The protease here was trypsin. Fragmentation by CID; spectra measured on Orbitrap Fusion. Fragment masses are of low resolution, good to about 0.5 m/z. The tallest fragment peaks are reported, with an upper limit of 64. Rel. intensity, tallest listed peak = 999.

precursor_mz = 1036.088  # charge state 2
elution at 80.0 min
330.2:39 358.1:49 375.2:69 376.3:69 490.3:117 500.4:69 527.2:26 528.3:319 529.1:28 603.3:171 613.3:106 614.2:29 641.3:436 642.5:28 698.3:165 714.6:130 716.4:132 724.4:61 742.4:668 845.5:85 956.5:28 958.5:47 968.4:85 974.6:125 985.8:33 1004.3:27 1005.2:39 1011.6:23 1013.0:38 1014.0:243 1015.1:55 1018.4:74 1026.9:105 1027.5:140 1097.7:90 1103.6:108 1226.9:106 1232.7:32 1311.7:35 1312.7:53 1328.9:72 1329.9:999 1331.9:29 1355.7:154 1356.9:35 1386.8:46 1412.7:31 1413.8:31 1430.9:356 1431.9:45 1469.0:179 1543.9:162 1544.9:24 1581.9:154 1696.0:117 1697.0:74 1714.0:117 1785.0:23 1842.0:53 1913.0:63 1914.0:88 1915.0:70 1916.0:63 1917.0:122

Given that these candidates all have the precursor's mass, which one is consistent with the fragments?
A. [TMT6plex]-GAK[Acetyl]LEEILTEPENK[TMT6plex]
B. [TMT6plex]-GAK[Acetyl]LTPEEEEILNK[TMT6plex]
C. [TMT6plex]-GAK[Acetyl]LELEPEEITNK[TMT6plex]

The answer is [TMT6plex]-GAK[Acetyl]LTPEEEEILNK[TMT6plex], option B. Match counts for b and y ions: 17 for A, 25 for B and 12 for C.

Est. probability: 99%
Identified fragments: 490.3 (y2), 603.3 (y3), 716.4 (y4), 845.5 (y5), 974.6 (y6), 1103.6 (y7), 1232.7 (y8), 1329.9 (y9), 1430.9 (y10), 1543.9 (y11), 1714.0 (y12), 1785.0 (y13), 528.3 (b3), 641.3 (b4), 742.4 (b5), 968.4 (b7), 1097.7 (b8), 1226.9 (b9), 1355.7 (b10), 1469.0 (b11), 1581.9 (b12), 1696.0 (b13), 698.3 (y4-H2O), 956.5 (y6-H2O), 1311.7 (y9-H2O), 1312.7 (y9-NH3), 1412.7 (y10-H2O), 724.4 (b5-H2O), 330.2 (a2), 500.4 (a3), 613.3 (a4), 714.6 (a5), 1026.9 (p-H2O++), 529.1 (b3 isotope), 642.5 (b4 isotope), 1431.9 (y10 isotope), 1544.9 (y11 isotope)